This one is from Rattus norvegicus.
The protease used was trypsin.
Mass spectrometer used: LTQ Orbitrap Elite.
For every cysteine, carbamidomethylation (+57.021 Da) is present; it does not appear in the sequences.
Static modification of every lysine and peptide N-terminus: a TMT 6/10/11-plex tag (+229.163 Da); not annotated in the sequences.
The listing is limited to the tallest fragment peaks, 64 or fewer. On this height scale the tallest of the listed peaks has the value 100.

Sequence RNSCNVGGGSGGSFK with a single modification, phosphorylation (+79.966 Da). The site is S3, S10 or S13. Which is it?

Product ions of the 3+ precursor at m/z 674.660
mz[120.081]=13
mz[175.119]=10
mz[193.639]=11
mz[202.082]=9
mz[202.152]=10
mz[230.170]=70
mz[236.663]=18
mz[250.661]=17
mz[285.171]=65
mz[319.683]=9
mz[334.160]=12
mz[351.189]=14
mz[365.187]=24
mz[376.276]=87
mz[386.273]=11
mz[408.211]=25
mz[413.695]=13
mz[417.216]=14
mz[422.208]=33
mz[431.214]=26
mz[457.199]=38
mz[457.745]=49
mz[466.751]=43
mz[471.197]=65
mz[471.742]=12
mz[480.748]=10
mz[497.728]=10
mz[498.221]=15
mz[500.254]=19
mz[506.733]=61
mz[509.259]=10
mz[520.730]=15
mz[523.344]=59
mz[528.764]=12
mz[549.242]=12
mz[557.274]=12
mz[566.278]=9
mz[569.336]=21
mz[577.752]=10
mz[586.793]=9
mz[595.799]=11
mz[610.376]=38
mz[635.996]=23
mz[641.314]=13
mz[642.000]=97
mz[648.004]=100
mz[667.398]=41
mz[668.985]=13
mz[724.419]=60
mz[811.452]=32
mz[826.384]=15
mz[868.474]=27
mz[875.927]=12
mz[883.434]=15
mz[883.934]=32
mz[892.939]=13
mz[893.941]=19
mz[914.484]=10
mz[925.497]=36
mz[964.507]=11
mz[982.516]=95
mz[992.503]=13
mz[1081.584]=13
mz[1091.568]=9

The ions b5^2+ at 471.197, y8 at 925.497 and y9 at 982.516 fit S3 and not S10. S3, not S13, is consistent with b5^2+ at 471.197, y5 at 724.419 and y9 at 982.516. Answer: S3 (RNS[Phospho]CNVGGGSGGSFK).

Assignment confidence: 99%
Fragment annotation: {"120.081": "imm(F)", "193.639": "b1^2+", "202.082": "int(GGS)", "230.170": "intact tag", "250.661": "b2^2+", "285.171": "b3-98^2+", "334.160": "b3^2+", "365.187": "b4-98^2+", "376.276": "y1", "386.273": "b1", "422.208": "b5-98^2+", "471.197": "b5^2+", "471.742": "b6-98^2+", "500.254": "b7-98^2+", "520.730": "b6^2+", "523.344": "y2", "528.764": "b8-98^2+", "549.242": "b7^2+", "557.274": "b9-98^2+", "569.336": "b3-98", "577.752": "b8^2+", "610.376": "y3", "642.000": "p-98^3+", "667.398": "y4", "668.985": "p-17^3+", "724.419": "y5", "811.452": "y6", "868.474": "y7", "925.497": "y8", "964.507": "y9-18", "982.516": "y9", "1081.584": "y10"}